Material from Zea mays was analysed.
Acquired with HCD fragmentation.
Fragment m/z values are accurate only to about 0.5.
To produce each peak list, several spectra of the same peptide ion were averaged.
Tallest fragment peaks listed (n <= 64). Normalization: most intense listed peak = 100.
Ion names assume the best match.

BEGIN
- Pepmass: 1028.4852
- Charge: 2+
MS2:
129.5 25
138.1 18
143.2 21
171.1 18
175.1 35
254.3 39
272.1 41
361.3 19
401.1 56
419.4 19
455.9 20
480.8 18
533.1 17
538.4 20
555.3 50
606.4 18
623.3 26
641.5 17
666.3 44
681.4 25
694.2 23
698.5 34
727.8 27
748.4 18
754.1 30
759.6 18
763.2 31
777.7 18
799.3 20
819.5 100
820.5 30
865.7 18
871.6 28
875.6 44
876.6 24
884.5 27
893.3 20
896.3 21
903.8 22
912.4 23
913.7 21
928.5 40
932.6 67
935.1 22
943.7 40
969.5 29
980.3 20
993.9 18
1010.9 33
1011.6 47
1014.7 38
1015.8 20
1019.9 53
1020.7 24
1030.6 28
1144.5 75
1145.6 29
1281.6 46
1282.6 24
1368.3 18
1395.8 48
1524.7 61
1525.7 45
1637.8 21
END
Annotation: 175.1 (y1+ +R) | 361.3 (y2+ +W) | 555.3 (y4+ +GH) | 871.6 (y7+ +STQ) | 928.5 (y8+ +G) | 1144.5 (y10+ +DT) | 1281.6 (y11+ +H) | 641.5 (y11++) | 1395.8 (y12+ +N) | 698.5 (y12++) | 1524.7 (y13+ +E) | 763.2 (y13++) | 1637.8 (y14+ +I) | 819.5 (y14++) | 893.3 (y15++ +F) | 943.7 (y16++ +T) | 171.1 (b2+ +AV) | 272.1 (b3+ +T) | 419.4 (b4+ +F) | 912.4 (b8+) | 538.4 (y4-NH3+) | 754.1 (y13-H2O++) | 143.2 (a2+) | 884.5 (a8+) | 1019.9 (parent-H2O++) | 1145.6 (y10+ 13C) | 1282.6 (y11+ 13C) | 1525.7 (y13+ 13C)
Leading candidate: AVTFIENHDTGSTQGHWR
ID confidence: almost certain
Chemical formula: C89H130N28O29; Calculated mass: 2054.9559 Da; Bonds covered: 12 of 17; Order not shown by the fragments: A1-V2, D9-T10, S12-Q14, G15-H16